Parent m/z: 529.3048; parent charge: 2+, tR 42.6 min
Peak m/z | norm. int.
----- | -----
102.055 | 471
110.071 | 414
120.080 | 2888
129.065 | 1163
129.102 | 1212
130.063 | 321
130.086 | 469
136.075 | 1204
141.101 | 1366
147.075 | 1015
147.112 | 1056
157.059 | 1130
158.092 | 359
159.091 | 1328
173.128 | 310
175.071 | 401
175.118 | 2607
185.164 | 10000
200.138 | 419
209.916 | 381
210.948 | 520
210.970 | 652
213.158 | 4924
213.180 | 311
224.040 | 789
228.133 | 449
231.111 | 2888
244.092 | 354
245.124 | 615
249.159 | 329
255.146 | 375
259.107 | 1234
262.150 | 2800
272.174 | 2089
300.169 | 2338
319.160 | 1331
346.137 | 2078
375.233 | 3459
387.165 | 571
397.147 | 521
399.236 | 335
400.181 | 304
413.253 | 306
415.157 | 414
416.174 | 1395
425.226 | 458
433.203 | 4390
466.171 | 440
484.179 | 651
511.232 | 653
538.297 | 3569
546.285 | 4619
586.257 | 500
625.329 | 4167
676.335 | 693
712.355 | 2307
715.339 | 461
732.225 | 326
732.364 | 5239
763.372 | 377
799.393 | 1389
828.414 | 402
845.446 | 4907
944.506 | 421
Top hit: LVIWINGDK, probability 0.99
PTMs: none | Chemical formula: C50H80N12O13 | Calculated mass: 1056.5968 Da | Precursor mass error: -1.6 ppm | Backbone bonds with an ion: 7 of 8 | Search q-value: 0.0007 | From protein: Maltose/maltodextrin-binding periplasmic protein (malE, P0AEX9) | Taxon: Escherichia coli
Explained peaks: 129.10: y1-H2O | 130.09: y1-NH3 | 147.11: y1 | 159.09: immonium W | 185.16: a2 | 200.14: int. IN-CO | 213.16: b2 | 228.13: int. IN | 272.17: int. IW-CO | 300.17: int. IW | 319.16: y3 | 399.24: int. VIW | 400.18: int. INGD | 413.25: int. IWI | 416.17: y4-NH3 | 433.20: y4 | 546.29: y5 | 715.34: y6-NH3 | 732.36: y6 | 828.41: y7-NH3 | 845.45: y7 | 944.51: y8

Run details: The digest was prepared with trypsin. Instrument: Q Exactive HF.